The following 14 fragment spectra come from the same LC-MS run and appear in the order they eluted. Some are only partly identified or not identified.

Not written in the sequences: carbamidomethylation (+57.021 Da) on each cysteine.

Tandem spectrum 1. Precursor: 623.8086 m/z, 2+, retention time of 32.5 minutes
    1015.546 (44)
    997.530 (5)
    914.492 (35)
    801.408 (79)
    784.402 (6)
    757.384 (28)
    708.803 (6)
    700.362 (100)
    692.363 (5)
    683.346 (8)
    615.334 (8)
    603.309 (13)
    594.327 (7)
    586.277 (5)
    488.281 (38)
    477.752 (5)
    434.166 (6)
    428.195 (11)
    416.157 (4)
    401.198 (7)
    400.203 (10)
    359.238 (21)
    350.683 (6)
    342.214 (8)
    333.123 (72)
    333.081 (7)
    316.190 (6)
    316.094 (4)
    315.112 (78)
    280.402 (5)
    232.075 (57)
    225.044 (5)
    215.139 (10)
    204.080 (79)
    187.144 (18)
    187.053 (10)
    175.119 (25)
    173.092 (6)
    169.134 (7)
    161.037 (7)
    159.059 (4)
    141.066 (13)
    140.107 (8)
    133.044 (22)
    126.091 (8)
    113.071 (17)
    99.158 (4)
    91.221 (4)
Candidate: CATITPDEK[+56.0262]R
Probability: 0.90
Elemental formula: C51H87N15O19S
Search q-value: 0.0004
Source protein: Isocitrate dehydrogenase [NADP] cytoplasmic (Idh1, O88844)
Measured neutral mass: 1245.603 Da
Fragment annotation: 133.044 a1+, 173.092 internal-AT, 175.119 y1+, 187.144 internal-TI-CO, 204.080 a2+, 215.139 internal-TI, 232.075 b2+, 315.112 b3-H2O+, 333.123 b3+, 342.214 y2-NH3+, 350.683 y5++, 359.238 y2+, 428.195 b4-H2O+, 488.281 y3+, 586.277 y4-NH3+, 603.309 y4+, 700.362 y5+, 801.408 y6+, 914.492 y7+, 997.530 y8-H2O+, 1015.546 y8+

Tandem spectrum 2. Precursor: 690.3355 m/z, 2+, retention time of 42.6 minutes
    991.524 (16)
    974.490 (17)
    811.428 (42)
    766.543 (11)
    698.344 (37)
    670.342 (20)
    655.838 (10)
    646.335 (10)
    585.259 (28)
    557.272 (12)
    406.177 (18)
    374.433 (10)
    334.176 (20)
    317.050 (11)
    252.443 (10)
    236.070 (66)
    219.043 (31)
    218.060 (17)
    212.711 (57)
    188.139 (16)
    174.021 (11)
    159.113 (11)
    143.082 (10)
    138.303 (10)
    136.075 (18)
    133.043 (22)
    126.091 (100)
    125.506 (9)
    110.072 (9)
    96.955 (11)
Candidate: STTTGHLIYK[+42.0106]CG
Probability: 0.90
Elemental formula: C59H94N16O20S
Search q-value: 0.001
Measured neutral mass: 1378.656 Da
Fragment annotation: 110.072 Imm-H, 126.091 Imm-K(ac)-NH3, 133.043 Imm-C(cam), 136.075 Imm-Y, 218.060 y2-H2O+, 236.070 y2+, 406.177 y3+, 585.259 b6+, 698.344 b7+, 811.428 b8+, 974.490 b9+

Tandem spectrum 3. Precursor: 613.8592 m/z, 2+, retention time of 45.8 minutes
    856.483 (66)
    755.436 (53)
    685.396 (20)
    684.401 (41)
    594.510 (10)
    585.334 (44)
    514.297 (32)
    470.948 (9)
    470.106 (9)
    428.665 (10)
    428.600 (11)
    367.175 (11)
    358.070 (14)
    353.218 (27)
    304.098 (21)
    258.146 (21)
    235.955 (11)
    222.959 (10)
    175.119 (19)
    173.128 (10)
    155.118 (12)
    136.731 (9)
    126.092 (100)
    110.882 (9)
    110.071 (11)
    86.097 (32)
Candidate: ISK[+42.0106]TAVAPIER
Probability: 0.99
Elemental formula: C54H95N15O17
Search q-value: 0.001
Source protein: ADP/ATP translocase 2 (Slc25a5, P51881)
Measured neutral mass: 1225.704 Da
Fragment annotation: 86.097 Imm-L/I, 126.092 Imm-K(ac)-NH3, 173.128 a2+, 175.119 y1+, 258.146 internal-SK[+42.0106], 353.218 b3-H2O+, 514.297 y4+, 585.334 y5+, 684.401 y6+, 755.436 y7+, 856.483 y8+

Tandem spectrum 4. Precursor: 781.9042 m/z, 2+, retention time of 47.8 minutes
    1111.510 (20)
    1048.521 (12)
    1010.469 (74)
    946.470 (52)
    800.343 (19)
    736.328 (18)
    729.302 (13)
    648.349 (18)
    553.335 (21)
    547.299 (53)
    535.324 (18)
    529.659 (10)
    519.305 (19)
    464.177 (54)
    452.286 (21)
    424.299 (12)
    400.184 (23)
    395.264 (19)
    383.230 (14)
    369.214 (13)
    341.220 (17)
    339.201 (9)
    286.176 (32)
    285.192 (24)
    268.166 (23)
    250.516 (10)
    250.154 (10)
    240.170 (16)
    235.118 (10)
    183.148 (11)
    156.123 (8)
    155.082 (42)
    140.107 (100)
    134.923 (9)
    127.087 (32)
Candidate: GPLK[+56.0262]TPIAAGHPSM[+15.9949]N
Probability: 0.90
Elemental formula: C68H111N19O21S
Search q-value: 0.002
Source protein: Isocitrate dehydrogenase [NAD] subunit alpha, mitochondrial (Idh3a, Q9D6R2)
Measured neutral mass: 1561.794 Da
Fragment annotation: 127.087 a2+, 155.082 b2+, 235.118 internal-HP, 240.170 a3+, 250.154 b3-H2O+, 268.166 b3+, 286.176 internal-K[+56.0262]T, 383.230 internal-K[+56.0262]TP, 395.264 internal-PLK[+56.0262], 400.184 y4-CH4SO+, 452.286 b4+, 464.177 y4+, 535.324 b5-H2O+, 547.299 internal-PIAAGH, 553.335 b5+, 729.302 y7+, 800.343 y8+, 946.470 y10-CH4SO+, 1010.469 y10+, 1111.510 y11+

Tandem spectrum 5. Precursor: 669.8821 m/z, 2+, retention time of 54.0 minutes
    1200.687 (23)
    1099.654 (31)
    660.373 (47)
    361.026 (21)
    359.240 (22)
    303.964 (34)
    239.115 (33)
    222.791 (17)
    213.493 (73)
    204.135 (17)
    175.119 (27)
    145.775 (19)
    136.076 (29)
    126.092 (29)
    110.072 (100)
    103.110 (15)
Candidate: HTLTQIK[+42.0106]DAIR picked at isotope +1
Probability: 0.80
Measured neutral mass: 1337.750 Da (M+1 peak)
Fragment annotation: 110.072 Imm-H, 126.092 Imm-K(ac)-NH3, 175.119 y1+, 239.115 b2+, 359.240 y3+, 660.373 precursor-H2O++, 1099.654 y9+, 1200.687 y10+

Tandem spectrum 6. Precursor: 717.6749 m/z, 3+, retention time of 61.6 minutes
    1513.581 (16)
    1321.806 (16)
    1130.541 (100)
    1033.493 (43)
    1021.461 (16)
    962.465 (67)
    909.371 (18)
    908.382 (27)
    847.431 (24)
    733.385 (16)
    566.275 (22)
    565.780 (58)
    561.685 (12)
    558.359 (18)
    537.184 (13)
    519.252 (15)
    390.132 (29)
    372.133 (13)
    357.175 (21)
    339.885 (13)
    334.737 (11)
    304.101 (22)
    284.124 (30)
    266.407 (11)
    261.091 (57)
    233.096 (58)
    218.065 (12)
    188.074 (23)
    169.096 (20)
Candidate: MEEFKDQLPADECNK[+56.0262]LK
Probability: 0.90
Elemental formula: C92H147N23O32S2
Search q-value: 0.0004
Source protein: Stress-70 protein, mitochondrial (Hspa9, P38647)
Measured neutral mass: 2150.003 Da
Fragment annotation: 169.096 internal-PA, 233.096 a2+, 261.091 b2+, 284.124 internal-PAD, 357.175 internal-DQL, 390.132 b3+, 519.252 internal-FKDQ, 558.359 y4+, 565.780 y9++, 847.431 y6+, 908.382 b7+, 962.465 y7+, 1021.461 b8+, 1033.493 y8+, 1130.541 y9+

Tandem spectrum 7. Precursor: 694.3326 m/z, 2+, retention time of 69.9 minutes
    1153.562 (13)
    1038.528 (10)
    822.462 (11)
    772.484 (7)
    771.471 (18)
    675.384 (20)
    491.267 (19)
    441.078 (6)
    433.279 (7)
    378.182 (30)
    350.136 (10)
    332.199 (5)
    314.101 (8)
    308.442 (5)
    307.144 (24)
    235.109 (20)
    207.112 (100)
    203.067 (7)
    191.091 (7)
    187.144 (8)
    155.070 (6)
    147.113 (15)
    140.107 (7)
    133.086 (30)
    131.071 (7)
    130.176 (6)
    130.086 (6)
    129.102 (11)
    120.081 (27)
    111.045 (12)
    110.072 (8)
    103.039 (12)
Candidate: SFDSEFK[+56.0262]LACK
Probability: 0.90
Elemental formula: C62H94N14O20S
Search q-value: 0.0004
Source protein: Cytoplasmic dynein 1 heavy chain 1 (Dync1h1, Q9JHU4)
Measured neutral mass: 1386.651 Da
Fragment annotation: 120.081 Imm-F, 129.102 y1-H2O+, 130.086 y1-NH3+, 147.113 y1+, 203.067 internal-DS, 207.112 a2+, 235.109 b2+, 307.144 y2+, 332.199 internal-FK[+56.0262], 350.136 b3+, 378.182 y3+, 491.267 y4+, 675.384 y5+, 822.462 y6+, 1038.528 y8+, 1153.562 y9+

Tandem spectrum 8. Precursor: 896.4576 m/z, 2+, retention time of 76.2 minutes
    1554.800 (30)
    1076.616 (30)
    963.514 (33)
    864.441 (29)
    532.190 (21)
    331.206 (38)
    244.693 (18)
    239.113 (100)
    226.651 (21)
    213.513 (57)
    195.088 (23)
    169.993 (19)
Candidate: THSDQFLVSFK[+56.0262]DVGR
Probability: 0.40
Measured neutral mass: 1790.901 Da
Fragment annotation: 239.113 b2+, 331.206 y3+, 864.441 y7+, 963.514 y8+, 1076.616 y9+

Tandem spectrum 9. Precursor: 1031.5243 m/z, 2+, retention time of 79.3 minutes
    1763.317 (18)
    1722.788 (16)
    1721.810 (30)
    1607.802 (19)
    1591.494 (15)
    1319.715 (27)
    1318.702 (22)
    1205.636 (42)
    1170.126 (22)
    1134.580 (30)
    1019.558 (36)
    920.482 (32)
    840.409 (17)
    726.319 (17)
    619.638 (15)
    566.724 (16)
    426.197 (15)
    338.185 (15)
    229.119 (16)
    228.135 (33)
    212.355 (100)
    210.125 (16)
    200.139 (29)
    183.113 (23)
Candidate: QVIDCQLADVNNLGK[+56.0262]YR
Probability: 0.90
Elemental formula: C88H144N26O29S
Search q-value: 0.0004
Source protein: Cytosol aminopeptidase (Lap3, Q9CPY7)
Measured neutral mass: 2061.034 Da
Fragment annotation: 200.139 a2+, 210.125 b2-H2O+, 228.135 b2+, 229.119 internal-ID, 338.185 y2+, 726.319 b6-H2O+, 920.482 y7+, 1019.558 y8+, 1134.580 y9+, 1205.636 y10+, 1318.702 y11+, 1319.715 y11+ isotope, 1721.810 y14+

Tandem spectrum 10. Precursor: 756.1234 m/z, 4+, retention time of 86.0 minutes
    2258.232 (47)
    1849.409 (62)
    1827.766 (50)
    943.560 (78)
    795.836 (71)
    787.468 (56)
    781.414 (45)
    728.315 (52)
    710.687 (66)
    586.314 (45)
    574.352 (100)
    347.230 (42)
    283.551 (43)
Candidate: none found
Measured neutral mass: 3020.464 Da

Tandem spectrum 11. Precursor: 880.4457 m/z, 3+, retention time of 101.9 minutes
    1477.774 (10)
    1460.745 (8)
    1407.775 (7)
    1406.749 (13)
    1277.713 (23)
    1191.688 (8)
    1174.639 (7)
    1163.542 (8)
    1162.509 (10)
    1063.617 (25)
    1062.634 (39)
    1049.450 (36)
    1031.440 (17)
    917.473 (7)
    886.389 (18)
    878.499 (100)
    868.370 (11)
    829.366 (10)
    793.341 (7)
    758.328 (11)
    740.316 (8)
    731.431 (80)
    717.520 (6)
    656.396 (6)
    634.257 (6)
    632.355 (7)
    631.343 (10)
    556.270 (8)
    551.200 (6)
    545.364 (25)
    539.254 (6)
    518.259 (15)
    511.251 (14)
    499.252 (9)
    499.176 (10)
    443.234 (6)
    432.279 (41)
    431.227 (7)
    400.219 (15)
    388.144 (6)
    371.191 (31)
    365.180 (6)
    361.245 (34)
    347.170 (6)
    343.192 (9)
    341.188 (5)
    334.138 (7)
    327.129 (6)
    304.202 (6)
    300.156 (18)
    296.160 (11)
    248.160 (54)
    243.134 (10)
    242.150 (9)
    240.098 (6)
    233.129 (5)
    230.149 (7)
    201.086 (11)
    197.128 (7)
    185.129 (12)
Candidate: AGLEQGSDAGYLAESQK[+56.0262]FGELALTK
Probability: 0.90
Elemental formula: C116H183N29O41
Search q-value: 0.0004
Source protein: Trifunctional enzyme subunit alpha, mitochondrial (Hadha, Q8BMS1)
Measured neutral mass: 2638.315 Da
Fragment annotation: 185.129 internal-LA, 201.086 internal-AE, 230.149 y2-H2O+, 242.150 b3+, 243.134 internal-LE, 248.160 y2+, 300.156 internal-GLE, 334.138 internal-FGE, 361.245 y3+, 371.191 b4+, 388.144 internal-QGSD, 400.219 internal-SQK[+56.0262], 432.279 y4+, 499.252 b5+, 518.259 internal-K[+56.0262]FGE, 539.254 b6-NH3+, 545.364 y5+, 556.270 b6+, 656.396 y6-H2O+, 731.431 y7+, 740.316 b8-H2O+, 758.328 b8+, 829.366 b9+, 868.370 b10-H2O+, 878.499 y8+, 886.389 b10+, 1031.440 b11-H2O+, 1049.450 b11+, 1277.713 y11+, 1406.749 y12+, 1460.745 y13-NH3+, 1477.774 y13+

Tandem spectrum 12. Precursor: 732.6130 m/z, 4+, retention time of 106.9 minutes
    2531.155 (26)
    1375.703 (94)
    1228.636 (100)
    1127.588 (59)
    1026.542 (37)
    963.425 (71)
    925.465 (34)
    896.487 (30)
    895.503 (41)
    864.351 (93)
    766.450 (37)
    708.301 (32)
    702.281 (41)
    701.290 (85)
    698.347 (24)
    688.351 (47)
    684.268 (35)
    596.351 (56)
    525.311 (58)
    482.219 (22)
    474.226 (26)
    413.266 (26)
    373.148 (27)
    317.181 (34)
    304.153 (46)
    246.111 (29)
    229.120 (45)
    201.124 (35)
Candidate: W[+15.9949]GEAGAEYVVESTGVFTTMEK[+42.0106]AGAHLK picked at isotope +1
Probability: 0.75
Could also be: WGEAGAEYVVESTGVFTTM[+15.9949]EK[+42.0106]AGAHLK picked at isotope +1 0.15
Too few site-determining ions to place the modification firmly.
Measured neutral mass: 2926.423 Da (M+1 peak)
Fragment annotation for the first candidate: 525.311 y5+, 596.351 y6+, 688.351 y12++, 766.450 y7+, 895.503 y8+, 1026.542 y9+, 1127.588 y10+, 1228.636 y11+, 1375.703 y12+

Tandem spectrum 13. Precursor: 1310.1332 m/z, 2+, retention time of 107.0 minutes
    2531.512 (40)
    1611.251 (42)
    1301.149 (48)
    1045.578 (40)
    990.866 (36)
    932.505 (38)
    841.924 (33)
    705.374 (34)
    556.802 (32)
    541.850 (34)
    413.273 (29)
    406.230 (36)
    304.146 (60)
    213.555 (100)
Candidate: EGNDLYHEMIESGVINLK[+56.0262]DATSK
Probability: 0.40
Measured neutral mass: 2618.252 Da
Fragment annotation: 406.230 y4+, 705.374 y6+, 932.505 y8+, 1045.578 y9+, 1301.149 precursor-H2O++

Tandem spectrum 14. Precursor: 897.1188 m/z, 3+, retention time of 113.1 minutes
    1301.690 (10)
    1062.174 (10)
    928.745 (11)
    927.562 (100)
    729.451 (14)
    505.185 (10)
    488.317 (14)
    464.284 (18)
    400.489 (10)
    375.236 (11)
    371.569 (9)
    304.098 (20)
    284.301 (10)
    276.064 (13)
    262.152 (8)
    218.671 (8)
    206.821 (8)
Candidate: M[+15.9949]SSFGDFVALSDICDVPTAK[+42.0106]IISR picked at isotope +2
Probability: 0.90
Elemental formula: C117H187N29O39S2
Source protein: Bifunctional purine biosynthesis protein ATIC (Atic, Q9CWJ9)
Measured neutral mass: 2688.335 Da (M+2 peak)
Fragment annotation: 262.152 y2+, 276.064 internal-CD, 304.098 b3-H2O+, 375.236 y3+, 464.284 y8++, 488.317 y4+, 729.451 y6+, 927.562 y8+, 1301.690 y11+

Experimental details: Taxonomy: Mus musculus. Conditions of this sample: strain: 3T3-L1; material: differentiating adipocyte cells; extract: acetyl-lysine peptide immunoaffinity enrichment. enzyme=trypsin. The instrument used was Q Exactive HF.